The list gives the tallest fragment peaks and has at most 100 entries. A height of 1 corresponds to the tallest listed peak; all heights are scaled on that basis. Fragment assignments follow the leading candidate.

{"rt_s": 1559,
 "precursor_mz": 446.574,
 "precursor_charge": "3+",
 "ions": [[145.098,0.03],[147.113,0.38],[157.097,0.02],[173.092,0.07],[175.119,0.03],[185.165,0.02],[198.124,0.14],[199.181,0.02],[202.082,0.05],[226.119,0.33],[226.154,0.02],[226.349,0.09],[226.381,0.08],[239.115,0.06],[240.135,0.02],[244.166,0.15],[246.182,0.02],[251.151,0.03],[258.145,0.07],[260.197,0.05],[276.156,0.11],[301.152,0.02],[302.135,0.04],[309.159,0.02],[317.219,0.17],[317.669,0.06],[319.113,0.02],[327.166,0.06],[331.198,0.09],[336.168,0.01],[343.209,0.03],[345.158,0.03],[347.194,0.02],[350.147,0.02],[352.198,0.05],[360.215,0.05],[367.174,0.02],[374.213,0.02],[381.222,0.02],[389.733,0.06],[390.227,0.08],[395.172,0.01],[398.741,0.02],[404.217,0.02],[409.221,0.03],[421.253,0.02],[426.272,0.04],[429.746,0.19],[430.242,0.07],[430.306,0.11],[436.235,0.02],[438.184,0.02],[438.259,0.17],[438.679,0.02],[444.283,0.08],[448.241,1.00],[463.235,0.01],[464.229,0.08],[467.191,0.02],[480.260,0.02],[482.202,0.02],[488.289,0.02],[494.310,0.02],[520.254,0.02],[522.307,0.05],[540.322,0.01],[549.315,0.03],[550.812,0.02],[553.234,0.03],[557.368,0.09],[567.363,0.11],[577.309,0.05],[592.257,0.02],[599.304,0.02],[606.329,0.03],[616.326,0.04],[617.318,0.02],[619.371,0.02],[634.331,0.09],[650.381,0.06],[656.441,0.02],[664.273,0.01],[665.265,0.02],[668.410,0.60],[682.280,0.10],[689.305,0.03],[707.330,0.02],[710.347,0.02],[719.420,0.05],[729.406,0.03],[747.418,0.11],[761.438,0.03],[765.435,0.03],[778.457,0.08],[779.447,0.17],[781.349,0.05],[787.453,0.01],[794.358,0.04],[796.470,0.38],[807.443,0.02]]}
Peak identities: 147.11 is y1; 157.10 is y3-H2O 2+; 226.15 is y2-H2O; 244.17 is y2; 331.20 is y3; 426.27 is y4-H2O; 444.28 is y4; 482.20 is b4; 553.23 is b5; 557.37 is y5; 656.44 is y6; 664.27 is b6-H2O; 682.28 is b6; 781.35 is b7
Best candidate: NTHEAEVLLSPK, probability 0.99
Bond coverage: 8 of 11
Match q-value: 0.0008
Protein: Isoform 5 of Synaptotagmin-like protein 2 (SYTL2, Q9HCH5-7)
Residues whose order the peaks leave open: N1-E4

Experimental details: organism=Homo sapiens. Sample conditions: strain: MCF7; material: cells; extract: pan-14-3-3 immunoprecipitation. Cleavage enzyme: trypsin. The instrument was Orbitrap Exploris 480, and the fragmentation method was HCD.